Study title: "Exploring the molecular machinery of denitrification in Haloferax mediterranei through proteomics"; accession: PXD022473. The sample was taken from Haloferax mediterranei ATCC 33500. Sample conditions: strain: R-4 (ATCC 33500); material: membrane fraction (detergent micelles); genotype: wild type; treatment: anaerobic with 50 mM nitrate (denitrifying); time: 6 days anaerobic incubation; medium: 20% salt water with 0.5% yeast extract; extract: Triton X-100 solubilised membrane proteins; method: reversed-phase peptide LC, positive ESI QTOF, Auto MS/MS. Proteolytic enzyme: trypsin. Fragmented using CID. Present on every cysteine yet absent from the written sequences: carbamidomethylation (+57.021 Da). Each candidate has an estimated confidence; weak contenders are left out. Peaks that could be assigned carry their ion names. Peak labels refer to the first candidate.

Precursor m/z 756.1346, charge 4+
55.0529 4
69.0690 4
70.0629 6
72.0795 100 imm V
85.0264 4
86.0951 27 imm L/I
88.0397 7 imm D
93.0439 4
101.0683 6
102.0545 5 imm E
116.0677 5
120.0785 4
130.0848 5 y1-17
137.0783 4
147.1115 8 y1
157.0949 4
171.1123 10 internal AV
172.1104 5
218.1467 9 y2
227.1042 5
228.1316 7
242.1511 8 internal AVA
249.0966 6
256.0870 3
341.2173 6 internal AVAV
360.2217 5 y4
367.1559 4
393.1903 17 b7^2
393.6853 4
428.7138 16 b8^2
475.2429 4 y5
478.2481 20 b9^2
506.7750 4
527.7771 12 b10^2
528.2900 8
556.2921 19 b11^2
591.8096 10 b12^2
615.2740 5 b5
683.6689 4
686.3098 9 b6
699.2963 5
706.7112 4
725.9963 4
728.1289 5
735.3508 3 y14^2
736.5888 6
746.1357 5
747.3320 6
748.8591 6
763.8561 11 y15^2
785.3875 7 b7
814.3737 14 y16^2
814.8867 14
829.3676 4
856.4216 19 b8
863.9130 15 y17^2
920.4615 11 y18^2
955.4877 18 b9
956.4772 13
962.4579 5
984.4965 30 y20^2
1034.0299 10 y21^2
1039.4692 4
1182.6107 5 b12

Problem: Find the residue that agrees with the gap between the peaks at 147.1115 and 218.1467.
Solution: The gap is 71.0352, which matches alanine (A), residue mass 71.0371.

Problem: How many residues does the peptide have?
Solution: It has 30 residues.

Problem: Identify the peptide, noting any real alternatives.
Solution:
1) RDDIDAVAVVGAIVTGDTNHDEVIADAAAK | 0.99